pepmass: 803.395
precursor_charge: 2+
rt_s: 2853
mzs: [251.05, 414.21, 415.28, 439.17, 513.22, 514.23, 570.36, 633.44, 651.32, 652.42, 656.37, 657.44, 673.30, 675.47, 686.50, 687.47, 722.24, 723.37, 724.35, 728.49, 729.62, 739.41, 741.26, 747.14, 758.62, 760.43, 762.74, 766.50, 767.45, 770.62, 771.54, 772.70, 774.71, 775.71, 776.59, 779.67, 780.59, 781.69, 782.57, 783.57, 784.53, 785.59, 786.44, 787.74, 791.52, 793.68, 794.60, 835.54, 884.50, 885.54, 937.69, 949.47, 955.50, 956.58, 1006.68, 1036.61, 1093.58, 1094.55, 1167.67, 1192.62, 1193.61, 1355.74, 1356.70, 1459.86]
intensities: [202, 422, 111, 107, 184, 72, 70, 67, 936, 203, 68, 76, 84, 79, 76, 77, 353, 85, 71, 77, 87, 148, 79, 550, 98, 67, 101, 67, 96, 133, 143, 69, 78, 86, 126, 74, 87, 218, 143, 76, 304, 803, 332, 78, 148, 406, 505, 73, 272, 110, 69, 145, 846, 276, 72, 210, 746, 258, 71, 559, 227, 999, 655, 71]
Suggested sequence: IHYVGSNLAPDYEK 99%
Modifications: none
Chemical formula: C73H108N18O23
Matched intensity: 68%
Bonds covered: 11 of 13
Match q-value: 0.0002
Protein match: ABC-type transport system, iron-family extracellular solute-binding protein (CD630_29990, Q184J0)
Location: 144-157
Taxon: Clostridioides difficile
Precursor neutral mass: 1604.775 Da
Explained peaks:
| m/z | ion |
|---|---|
| 251.05 | b2 |
| 414.21 | b3 |
| 415.28 | b3 iso1 |
| 439.17 | y3 |
| 513.22 | b4 |
| 514.23 | b4 iso1 |
| 570.36 | b5 |
| 633.44 | y5-H2O |
| 651.32 | y5 |
| 652.42 | y5 iso1 |
| 657.44 | b6 |
| 722.24 | y6 |
| 723.37 | y6 iso1 |
| 747.14 | y13^2 |
| 771.54 | b7 |
| 772.70 | b7 iso1 |
| 794.60 | p-H2O^2 |
| 835.54 | y7 |
| 884.50 | b8 |
| 885.54 | b8 iso1 |
| 949.47 | y8 |
| 955.50 | b9 |
| 956.58 | b9 iso1 |
| 1036.61 | y9 |
| 1093.58 | y10 |
| 1094.55 | y10 iso1 |
| 1167.67 | b11 |
| 1192.62 | y11 |
| 1193.61 | y11 iso1 |
| 1355.74 | y12 |
| 1356.70 | y12 iso1 |
| 1459.86 | b13 |

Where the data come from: Species of origin: Clostridioides difficile 630. Sample conditions: strain: 630Δerm; material: cells; extract: cytosolic protein fraction; medium: brain heart infusion (BHI) complex medium; time: late exponential phase; internal standard: 15N-labelled cells grown on 15N-CDCM. Cleaved with trypsin. Recorded with CID fragmentation (instrument: LTQ Orbitrap Velos). Fragment m/z values are accurate only to about 0.5.